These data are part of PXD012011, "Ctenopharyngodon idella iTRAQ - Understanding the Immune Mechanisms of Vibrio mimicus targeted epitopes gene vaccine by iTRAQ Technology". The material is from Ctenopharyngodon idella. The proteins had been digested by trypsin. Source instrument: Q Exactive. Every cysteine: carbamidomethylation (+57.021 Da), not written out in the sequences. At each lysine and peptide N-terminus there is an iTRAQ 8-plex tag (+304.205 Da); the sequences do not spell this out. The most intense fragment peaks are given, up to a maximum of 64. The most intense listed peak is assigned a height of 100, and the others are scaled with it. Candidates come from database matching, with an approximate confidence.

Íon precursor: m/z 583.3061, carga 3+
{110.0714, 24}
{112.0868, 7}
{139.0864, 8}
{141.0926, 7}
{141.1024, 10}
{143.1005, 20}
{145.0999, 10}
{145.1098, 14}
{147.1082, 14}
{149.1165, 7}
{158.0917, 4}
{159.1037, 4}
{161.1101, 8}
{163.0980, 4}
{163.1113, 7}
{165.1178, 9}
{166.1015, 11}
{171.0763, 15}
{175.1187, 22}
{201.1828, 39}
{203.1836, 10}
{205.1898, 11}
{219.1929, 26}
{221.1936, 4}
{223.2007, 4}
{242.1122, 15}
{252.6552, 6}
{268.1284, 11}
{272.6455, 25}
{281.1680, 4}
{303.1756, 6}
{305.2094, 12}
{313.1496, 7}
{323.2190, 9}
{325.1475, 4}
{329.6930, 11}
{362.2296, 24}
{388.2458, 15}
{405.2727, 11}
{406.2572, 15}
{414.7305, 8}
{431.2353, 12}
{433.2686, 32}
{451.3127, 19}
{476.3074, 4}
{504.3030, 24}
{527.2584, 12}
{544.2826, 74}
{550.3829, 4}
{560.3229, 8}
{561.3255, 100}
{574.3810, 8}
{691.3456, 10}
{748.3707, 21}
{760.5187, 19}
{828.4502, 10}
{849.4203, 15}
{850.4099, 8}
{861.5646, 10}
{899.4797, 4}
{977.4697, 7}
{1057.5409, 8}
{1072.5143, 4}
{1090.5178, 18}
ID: GAAGPP[+15.9949]GATGFP[+15.9949]GAAGR
P(correct): 90%
Error: +0.5 ppm | Explained intensity: 57% | Bond coverage: 14 of 16 | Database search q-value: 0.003
Assigned peaks:
112.0868 R-NH3 immonium
158.0917 y1-NH3
171.0763 P[+15.9949]G internal
175.1187 y1
242.1122 P[+15.9949]GA internal
268.1284 GPP[+15.9949] internal
272.6455 y6++
303.1756 y3
305.2094 cleaved tag
313.1496 P[+15.9949]GAA internal
325.1475 GPP[+15.9949]G internal
362.2296 b1
405.2727 a2
431.2353 y5
433.2686 b2
476.3074 a3
504.3030 b3
527.2584 y6-NH3
544.2826 y6
561.3255 b4
691.3456 y7
748.3707 y8
828.4502 b7
849.4203 y9
899.4797 b8
977.4697 y11
1057.5409 b10
1072.5143 y12-H2O
1090.5178 y12